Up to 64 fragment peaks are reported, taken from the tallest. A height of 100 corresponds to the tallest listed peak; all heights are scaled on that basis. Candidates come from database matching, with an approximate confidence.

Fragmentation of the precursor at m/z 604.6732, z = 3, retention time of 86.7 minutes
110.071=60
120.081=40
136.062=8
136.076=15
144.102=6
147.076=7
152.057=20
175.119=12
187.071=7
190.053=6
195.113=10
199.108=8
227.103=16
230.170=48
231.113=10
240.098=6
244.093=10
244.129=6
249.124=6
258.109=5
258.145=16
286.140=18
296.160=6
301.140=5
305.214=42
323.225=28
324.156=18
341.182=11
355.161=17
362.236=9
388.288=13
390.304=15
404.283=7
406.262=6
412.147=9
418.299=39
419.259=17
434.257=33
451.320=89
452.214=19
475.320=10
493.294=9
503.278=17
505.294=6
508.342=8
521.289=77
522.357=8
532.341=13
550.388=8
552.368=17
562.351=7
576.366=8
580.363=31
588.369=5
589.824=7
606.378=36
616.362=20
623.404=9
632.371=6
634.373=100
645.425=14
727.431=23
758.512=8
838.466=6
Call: [TMTpro]-ESLPPEQFEK[TMTpro] (secure)
Modifications: a TMTpro tag on the N-terminus and a TMTpro tag on K10
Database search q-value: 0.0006
Assignments: 451.32 (y(1)), 580.36 (y(2)), 727.43 (y(3)), 589.82 (y(7)^2), 434.26 (b(1)), 521.29 (b(2)), 634.37 (b(3)), 562.35 (y(2)-H2O), 838.47 (y(4)-NH3), 503.28 (b(2)-H2O), 616.36 (b(3)-H2O), 406.26 (a(1)), 493.29 (a(2)), 606.38 (a(3)), 195.11 (PP internal), 199.11 (PE-CO internal), 227.10 (PE internal), 240.10 (EQ-H2O internal), 258.11 (EQ internal), 324.16 (PPE internal), 355.16 (PEQ internal), 452.21 (PPEQ internal), 120.08 (Imm-F), 305.21 (cleaved tag)

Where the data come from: This sample is of Homo sapiens origin. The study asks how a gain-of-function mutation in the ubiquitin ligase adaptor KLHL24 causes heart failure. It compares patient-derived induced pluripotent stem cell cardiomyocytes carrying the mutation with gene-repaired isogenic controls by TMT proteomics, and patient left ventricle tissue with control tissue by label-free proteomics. Protein digestion was performed with trypsin. Tandem mass spectra were obtained on Orbitrap Exploris 480 by means of HCD fragmentation.